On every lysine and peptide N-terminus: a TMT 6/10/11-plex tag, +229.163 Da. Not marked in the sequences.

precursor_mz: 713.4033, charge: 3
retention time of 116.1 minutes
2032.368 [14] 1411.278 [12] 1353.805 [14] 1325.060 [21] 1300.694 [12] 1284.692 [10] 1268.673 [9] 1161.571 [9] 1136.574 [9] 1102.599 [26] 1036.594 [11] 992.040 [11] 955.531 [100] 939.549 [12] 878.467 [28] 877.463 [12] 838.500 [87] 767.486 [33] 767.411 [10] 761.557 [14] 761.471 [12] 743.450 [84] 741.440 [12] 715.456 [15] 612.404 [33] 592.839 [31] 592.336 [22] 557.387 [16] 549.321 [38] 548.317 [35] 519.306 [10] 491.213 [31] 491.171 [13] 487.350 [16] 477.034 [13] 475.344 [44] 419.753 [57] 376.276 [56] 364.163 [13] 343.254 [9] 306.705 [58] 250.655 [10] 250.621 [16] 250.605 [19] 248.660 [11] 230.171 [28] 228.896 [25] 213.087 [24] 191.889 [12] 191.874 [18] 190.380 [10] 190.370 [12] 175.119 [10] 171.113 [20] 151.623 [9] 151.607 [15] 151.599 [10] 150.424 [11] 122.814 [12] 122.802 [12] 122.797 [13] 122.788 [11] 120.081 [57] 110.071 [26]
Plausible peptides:
- LTLGEPDFPTPEHVK | 0.99
Modified residues: only the fixed ones
Matched intensity: 58%
Neutral mass: 2137.188 Da
Order not fixed by the main ion series: T2-L3, G4-E5, P6-D7
Ions assigned: 376.28 y1, 475.34 y2, 612.40 y3, 306.71 y3++, 741.44 y4, 838.50 y5, 419.75 y5++, 939.55 y6, 1036.59 y7, 592.34 y8++, 343.25 b1, 557.39 b3, 743.45 b5, 955.53 b7, 1102.60 b8, 1300.69 b10, 715.46 a5, 171.11 internal LG, 213.09 internal PD, 364.16 internal PEH, 110.07 imm H, 120.08 imm F, 230.17 tag ion, 592.84 y8++ isotope

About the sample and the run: Sample: Lacticaseibacillus rhamnosus. The study compares the proteomes of naturally secreted extracellular vesicles (EVs) and artificially generated cell-derived vesicles (CDVs) from a water kefir isolate of Lactobacillus rhamnosus. The vesicle types were also compared in antioxidant and anti-inflammatory cell assays. Six samples were TMT 6-plex labelled and pooled into one LC-MS/MS run. Digest: trypsin. The peptide ions were fragmented by HCD.